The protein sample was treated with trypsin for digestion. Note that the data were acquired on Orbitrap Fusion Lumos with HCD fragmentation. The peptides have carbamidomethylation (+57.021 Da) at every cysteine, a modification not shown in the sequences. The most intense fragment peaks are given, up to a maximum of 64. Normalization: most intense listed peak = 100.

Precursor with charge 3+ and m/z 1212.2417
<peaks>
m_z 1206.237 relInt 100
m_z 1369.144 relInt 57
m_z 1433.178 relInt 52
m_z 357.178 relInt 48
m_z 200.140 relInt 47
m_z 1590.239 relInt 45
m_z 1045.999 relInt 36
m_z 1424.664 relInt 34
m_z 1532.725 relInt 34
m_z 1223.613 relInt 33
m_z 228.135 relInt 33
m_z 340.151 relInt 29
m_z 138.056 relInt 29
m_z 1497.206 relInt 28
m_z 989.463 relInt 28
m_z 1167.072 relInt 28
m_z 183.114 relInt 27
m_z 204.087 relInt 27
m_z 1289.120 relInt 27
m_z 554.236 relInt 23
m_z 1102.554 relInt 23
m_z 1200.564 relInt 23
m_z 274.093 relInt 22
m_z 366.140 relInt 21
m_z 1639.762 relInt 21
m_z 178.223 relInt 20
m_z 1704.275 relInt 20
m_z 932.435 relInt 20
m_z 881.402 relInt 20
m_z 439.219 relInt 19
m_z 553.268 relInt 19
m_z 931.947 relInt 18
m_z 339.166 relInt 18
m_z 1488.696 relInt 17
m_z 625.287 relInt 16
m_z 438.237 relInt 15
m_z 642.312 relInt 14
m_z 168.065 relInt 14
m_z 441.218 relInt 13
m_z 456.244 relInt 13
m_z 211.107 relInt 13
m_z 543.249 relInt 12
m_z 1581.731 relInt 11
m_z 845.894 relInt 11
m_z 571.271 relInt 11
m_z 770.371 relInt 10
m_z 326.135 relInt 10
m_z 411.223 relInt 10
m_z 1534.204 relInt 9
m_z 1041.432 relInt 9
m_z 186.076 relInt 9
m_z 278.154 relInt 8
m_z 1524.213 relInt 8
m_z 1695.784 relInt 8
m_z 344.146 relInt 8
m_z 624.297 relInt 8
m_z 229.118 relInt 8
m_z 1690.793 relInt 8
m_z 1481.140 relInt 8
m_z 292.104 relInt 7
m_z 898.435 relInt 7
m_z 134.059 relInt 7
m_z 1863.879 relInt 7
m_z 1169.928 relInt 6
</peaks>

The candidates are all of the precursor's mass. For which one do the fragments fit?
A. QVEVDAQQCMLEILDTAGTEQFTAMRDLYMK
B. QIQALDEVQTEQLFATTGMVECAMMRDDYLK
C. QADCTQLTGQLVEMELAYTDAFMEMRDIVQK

A, peptide QVEVDAQQCMLEILDTAGTEQFTAMRDLYMK. Series b and y, matched ions: 25 for A, 0 for B and 0 for C.

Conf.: almost certain, 99%
Matched peaks: {"precursor-H2O+++": 1206.237, "y23++": 1369.144, "y24++": 1433.178, "b3": 357.178, "a2": 200.140, "y27++": 1590.239, "y18++": 1045.999, "y24-NH3++": 1424.664, "y12": 1532.725, "y21++": 1223.613, "b2": 228.135, "b3-NH3": 340.151, "y25++": 1497.206, "y17++": 989.463, "y20++": 1167.072, "y22++": 1289.120, "b5-NH3": 554.236, "y19++": 1102.554, "y28++": 1639.762, "y29++": 1704.275, "b4-NH3": 439.219, "b5-H2O": 553.268, "y16++": 931.947, "b3-H2O": 339.166, "y25-NH3++": 1488.696, "b6-NH3": 625.287, "b4-H2O": 438.237, "b6": 642.312, "y3": 441.218, "b4": 456.244, "b2-NH3": 211.107, "y27-NH3++": 1581.731, "y14++": 845.894, "b5": 571.271, "b7": 770.371, "internal EVD-H2O": 326.135, "b9-NH3": 1041.432, "y2": 278.154, "y26-NH3++": 1524.213, "y29-NH3++": 1695.784, "internal EVD": 344.146, "b6-H2O": 624.297, "internal VE": 229.118, "y14": 1690.793, "b8": 898.435}